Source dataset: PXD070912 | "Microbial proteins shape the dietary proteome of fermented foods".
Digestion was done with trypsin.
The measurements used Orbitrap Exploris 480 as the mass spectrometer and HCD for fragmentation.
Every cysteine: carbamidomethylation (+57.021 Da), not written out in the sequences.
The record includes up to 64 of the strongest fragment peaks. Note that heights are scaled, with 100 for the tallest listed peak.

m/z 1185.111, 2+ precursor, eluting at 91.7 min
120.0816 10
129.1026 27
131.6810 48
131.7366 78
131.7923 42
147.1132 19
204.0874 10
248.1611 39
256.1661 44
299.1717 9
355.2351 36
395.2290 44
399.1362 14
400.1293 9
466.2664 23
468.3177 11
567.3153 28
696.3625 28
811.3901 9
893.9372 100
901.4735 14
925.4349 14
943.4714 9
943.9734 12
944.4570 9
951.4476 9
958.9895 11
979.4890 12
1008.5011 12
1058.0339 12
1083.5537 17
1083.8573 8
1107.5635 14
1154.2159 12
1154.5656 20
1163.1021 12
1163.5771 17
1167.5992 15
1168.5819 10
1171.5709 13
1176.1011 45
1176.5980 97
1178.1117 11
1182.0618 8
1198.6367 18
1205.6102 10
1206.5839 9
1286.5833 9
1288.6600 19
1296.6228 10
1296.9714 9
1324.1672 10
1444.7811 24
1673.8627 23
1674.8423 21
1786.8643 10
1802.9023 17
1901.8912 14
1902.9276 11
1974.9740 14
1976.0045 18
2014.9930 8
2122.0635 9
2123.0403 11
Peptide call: GVVVIDGSTVRDFVNDETAFTK (prob. 0.99)
Molecular formula: C104H165N27O36
Theoretical neutral mass: 2368.1911 Da
Intensity explained: 59%
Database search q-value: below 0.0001
Neutral mass: 2368.207 Da
Order not shown by the fragments: G1-V3, G7-R11, F13-V14
Fragment ions: 120.0816 [imm F], 129.1026 [a2], 147.1132 [y1], 248.1611 [y2], 256.1661 [b3], 355.2351 [b4], 395.2290 [y3], 466.2664 [y4], 468.3177 [b5], 567.3153 [y5], 696.3625 [y6], 811.3901 [y7], 893.9372 [y16^2], 925.4349 [y8], 943.4714 [b18-H2O^2], 943.9734 [b18-NH3^2], 951.4476 [y17^2], 979.4890 [b19-NH3^2], 1171.5709 [y10], 1176.1011 [precursor-H2O^2], 1176.5980 [precursor-NH3^2], 1198.6367 [b12], 1286.5833 [y11], 1444.7811 [b14], 1673.8627 [b16], 1786.8643 [y16], 1802.9023 [b17], 1901.8912 [y17], 1974.9740 [b19], 2014.9930 [y18], 2122.0635 [b20]